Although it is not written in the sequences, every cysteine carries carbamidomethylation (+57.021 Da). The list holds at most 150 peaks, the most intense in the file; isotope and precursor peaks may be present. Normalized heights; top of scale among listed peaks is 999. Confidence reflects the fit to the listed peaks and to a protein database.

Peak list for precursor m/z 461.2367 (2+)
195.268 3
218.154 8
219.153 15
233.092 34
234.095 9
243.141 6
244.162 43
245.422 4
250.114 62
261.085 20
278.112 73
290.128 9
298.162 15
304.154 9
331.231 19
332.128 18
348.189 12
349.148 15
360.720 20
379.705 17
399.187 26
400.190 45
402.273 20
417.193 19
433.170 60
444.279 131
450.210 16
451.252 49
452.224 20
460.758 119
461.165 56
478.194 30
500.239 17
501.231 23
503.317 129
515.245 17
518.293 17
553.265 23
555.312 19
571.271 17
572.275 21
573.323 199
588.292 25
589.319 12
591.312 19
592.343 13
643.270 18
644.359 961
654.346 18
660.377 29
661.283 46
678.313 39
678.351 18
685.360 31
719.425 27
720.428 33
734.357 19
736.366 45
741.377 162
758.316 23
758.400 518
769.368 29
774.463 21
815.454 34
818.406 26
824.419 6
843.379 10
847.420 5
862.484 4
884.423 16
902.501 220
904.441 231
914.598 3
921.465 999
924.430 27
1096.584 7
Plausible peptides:
* YNAEK[Lactyl]PK - 0.90
PTMs: lactylation on K5 | Molecular formula: C41H64N10O14 | Intensity explained: 66% | Bonds covered: 5 of 6 | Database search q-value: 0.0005 | Protein match: Catalase (Cat, P24270) | Taxon: Mus musculus | Order taken from the database: P6-K7
Fragment assignments: y2 at 244.162, a2 at 250.114, b2-NH3 at 261.085, b2 at 278.112, b3-NH3 at 332.128, b3 at 349.148, y6++ at 379.705, y3 at 444.279, prec-H2O++ at 452.224, b4 at 478.194, int. NAEK[Lactyl] at 515.245, y4-H2O at 555.312, y4 at 573.323, y5 at 644.359, b5-NH3 at 661.283, b5 at 678.313, y6-NH3 at 741.377, y6 at 758.400, prec at 921.465

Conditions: Sample from Mus musculus. Sample details: material: kidney. Enzymatic digestion was performed using trypsin. Instrument: timsTOF Pro. Fragment m/z values are singly charged equivalents where a charge could be assigned, and as recorded otherwise.